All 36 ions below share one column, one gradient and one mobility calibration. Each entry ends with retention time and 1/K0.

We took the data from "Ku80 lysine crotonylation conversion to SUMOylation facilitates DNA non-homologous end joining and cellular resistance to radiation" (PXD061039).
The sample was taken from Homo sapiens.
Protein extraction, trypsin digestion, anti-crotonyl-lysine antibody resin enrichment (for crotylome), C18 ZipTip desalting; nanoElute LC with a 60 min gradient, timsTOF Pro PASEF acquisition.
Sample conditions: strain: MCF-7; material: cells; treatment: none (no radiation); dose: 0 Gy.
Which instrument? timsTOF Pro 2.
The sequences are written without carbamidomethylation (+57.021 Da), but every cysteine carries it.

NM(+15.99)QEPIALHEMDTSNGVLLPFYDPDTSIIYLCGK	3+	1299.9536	81.7	1.162
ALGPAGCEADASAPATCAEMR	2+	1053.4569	26.5	1.205
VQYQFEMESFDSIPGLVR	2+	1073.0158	76.8	1.218
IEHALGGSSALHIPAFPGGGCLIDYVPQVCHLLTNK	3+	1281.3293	78.9	1.215
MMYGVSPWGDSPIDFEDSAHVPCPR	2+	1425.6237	67.3	1.353
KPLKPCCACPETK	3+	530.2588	0.4	0.841
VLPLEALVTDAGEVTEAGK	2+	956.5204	80.1	1.196
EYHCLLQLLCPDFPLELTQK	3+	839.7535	82.8	0.952
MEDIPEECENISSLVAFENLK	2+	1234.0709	74.8	1.334
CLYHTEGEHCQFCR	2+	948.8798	8.3	1.137
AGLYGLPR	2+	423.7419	24.7	0.791
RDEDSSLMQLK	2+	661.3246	17.1	0.976
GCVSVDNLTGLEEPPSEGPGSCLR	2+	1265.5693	52.7	1.268
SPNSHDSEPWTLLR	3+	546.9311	36.1	0.779
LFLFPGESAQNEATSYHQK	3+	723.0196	42.1	0.962
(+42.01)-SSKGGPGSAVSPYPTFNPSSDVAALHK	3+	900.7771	45.9	0.991
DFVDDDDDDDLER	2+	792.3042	31.5	1.038
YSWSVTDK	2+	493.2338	18.8	0.818
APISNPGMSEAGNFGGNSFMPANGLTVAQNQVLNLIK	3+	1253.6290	83.5	1.194
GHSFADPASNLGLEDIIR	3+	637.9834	59.5	0.845
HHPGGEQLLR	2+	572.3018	1.2	0.886
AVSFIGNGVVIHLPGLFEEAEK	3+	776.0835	79.2	0.945
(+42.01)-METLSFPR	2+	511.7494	58.6	0.871
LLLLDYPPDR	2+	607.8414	54.0	0.926
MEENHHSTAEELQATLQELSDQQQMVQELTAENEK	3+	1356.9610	75.6	1.159
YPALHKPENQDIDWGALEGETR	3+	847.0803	40.6	0.971
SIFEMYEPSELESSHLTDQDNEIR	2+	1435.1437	61.3	1.351
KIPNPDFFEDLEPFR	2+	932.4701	71.3	1.159
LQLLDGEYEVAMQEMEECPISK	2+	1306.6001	77.2	1.341
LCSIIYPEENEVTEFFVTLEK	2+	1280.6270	86.4	1.327
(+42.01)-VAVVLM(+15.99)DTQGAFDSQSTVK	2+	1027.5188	28.3	1.211
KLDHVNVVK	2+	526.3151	3.2	0.853
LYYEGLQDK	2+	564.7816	21.1	0.904
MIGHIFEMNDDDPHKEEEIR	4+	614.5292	30.6	0.878
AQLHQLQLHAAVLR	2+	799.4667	23.9	1.107
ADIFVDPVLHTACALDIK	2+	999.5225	70.3	1.274